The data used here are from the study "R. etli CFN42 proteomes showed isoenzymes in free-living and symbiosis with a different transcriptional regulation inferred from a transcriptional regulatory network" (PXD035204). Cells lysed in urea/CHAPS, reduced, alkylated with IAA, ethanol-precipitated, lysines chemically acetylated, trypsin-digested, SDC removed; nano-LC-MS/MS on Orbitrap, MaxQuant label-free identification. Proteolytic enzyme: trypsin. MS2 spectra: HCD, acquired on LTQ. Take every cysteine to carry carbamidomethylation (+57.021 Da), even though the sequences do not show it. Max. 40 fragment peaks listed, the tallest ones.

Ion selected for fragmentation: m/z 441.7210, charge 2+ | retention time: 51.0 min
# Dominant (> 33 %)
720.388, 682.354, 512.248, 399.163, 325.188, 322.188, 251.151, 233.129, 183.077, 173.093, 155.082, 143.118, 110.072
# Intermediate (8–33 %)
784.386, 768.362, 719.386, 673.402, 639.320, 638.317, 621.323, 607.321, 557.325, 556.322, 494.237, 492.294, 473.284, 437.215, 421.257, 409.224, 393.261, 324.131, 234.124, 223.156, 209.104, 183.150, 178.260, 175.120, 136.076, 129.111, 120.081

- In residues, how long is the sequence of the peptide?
  The peptide is 9 residues long.

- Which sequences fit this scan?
  EAGILHADG, 98%

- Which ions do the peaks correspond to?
  110.07 → Imm-H
173.09 → a2
183.08 → b2-H2O
322.19 → internal LHA
324.13 → internal HAD
399.16 → y4
421.26 → internal GILH
437.22 → internal LHAD
494.24 → y5-H2O
512.25 → y5
607.32 → y6-H2O
621.32 → b6
682.35 → y7

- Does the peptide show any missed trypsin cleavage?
  The peptide contains none.

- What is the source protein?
  Transporter protein, essential for bacteroid development protein (bacA, Q2K5K8), residues 448 to 456.

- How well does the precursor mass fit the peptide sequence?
  We calculate m/z 441.7194, so the error is +3.6 ppm.